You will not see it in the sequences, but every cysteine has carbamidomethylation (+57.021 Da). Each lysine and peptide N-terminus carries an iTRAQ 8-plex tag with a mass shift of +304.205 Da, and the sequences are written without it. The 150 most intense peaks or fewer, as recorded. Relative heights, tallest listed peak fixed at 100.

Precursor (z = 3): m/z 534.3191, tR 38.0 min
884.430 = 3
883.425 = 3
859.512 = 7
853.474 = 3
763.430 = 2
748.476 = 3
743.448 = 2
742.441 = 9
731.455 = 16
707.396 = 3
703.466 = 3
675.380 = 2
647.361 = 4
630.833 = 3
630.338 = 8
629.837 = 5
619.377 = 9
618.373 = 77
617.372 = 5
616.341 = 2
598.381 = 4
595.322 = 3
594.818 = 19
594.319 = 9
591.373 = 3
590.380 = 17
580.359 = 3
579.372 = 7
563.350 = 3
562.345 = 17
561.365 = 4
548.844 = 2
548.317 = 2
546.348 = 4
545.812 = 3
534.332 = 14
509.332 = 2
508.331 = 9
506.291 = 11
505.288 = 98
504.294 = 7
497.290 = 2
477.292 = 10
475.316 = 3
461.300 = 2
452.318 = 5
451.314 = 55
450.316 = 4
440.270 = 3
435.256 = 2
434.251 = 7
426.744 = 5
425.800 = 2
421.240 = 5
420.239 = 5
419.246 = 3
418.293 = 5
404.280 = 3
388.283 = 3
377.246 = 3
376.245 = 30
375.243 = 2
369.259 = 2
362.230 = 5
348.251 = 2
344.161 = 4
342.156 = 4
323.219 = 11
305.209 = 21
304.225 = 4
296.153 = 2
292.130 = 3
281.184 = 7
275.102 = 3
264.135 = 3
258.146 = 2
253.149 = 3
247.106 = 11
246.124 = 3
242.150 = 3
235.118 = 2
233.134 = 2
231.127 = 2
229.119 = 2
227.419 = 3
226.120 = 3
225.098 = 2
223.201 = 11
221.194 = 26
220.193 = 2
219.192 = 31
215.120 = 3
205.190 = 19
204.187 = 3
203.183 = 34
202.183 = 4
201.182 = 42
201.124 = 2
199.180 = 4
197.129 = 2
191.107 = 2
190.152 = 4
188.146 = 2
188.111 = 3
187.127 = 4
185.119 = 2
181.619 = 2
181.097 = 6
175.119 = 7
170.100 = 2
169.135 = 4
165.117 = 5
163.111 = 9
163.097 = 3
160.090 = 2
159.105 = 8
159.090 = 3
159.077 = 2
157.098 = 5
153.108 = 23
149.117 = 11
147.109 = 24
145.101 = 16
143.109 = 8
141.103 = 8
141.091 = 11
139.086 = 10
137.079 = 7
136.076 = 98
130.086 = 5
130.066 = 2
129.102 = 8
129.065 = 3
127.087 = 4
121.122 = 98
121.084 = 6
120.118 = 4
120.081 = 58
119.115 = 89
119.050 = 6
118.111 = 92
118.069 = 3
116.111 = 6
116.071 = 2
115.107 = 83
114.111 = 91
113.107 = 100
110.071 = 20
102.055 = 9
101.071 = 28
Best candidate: AELIQYQK
Estimated confidence: 99%
Alternatives: none found
Chemical formula: C59[13C]14H121N17[15N]2O20; Explained intensity: 59%; Bond coverage: 7 of 7; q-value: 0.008; Protein match: Coiled-coil domain-containing protein 93 (CCDC93, A0A8C2R8M8); Taxon: Capra hircus; Order not shown by the fragments: none
Peak labels: 451.314 y1, 579.372 y2, 742.441 y3, 376.245 b1, 505.288 b2, 618.373 b3, 731.455 b4, 859.512 b5, 561.365 y2-H2O, 562.345 y2-NH3, 853.474 y4-NH3, 348.251 a1, 477.292 a2, 590.380 a3, 101.071 immonium Q, 102.055 immonium E, 136.076 immonium Y, 305.209 intact tag, 113.107 tag reporter, 114.111 tag reporter, 115.107 tag reporter, 116.111 tag reporter, 118.111 tag reporter, 119.115 tag reporter, 120.118 tag reporter, 121.122 tag reporter, 137.079 immonium Y M+1, 377.246 b1 M+1, 452.318 y1 M+1, 506.291 b2 M+1, 563.350 y2-NH3 M+1, 619.377 b3 M+1, 743.448 y3 M+1

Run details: Sample from Capra hircus. Conditions of this sample: strain: Anhui white goat; material: ovary; itraq mix: prepubertal and pubertal ovaries. Proteolytic enzyme: trypsin. The mass spectrometer was Q Exactive HF.